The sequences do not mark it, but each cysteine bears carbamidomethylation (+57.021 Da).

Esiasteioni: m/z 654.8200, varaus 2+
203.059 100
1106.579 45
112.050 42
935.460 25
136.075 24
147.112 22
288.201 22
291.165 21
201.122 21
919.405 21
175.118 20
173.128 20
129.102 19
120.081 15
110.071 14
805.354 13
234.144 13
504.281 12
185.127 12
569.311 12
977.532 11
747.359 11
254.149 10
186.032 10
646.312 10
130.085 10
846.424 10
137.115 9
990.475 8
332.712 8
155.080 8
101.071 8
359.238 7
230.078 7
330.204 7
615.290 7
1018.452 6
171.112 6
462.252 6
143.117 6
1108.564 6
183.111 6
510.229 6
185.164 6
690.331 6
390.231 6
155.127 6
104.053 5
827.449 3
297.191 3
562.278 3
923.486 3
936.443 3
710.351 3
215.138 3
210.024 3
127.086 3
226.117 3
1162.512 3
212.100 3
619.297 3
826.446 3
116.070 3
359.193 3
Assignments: 147.11 [y1 +K], 234.14 [y2 +S], 291.17 [y3 +G], 390.23 [y4 +V], 504.28 [y5 +N], 747.36 [y8 +GAD], 846.42 [y9 +V], 1106.58 [y11 +FI], 562.28 [b4], 619.30 [b5 +G], 690.33 [b6 +A], 805.35 [b7 +D], 919.41 [b8 +N], 1018.45 [b9 +V], 1162.51 [b11 +GS], 129.10 [y1-18], 130.09 [y1-17], 646.31 [precursor-17^2], 120.08 [Imm-F]
Likeliest peptide: (+42.01)-CFIVGADNVGSK
Conf.: highly likely, 90%
Alternatives: none found
Modifications: acetylation on the N-terminus
Elemental formula: C56H89N15O19S
Share of listed intensity explained: 33%
Order taken from the database: F2-I3

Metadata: The sample derives from Homo sapiens. Recorded for this sample: material: cultured cells; method: SILAC triplex (light, medium, heavy), Q Exactive HCD DDA; mixed cell types: embryonic stem cells, embryonic stem cell-derived MSC, bone marrow-derived MSC; extract: nuclear protein fraction; fraction: 10. The proteins had been digested by trypsin. MS2 fragmentation method: HCD.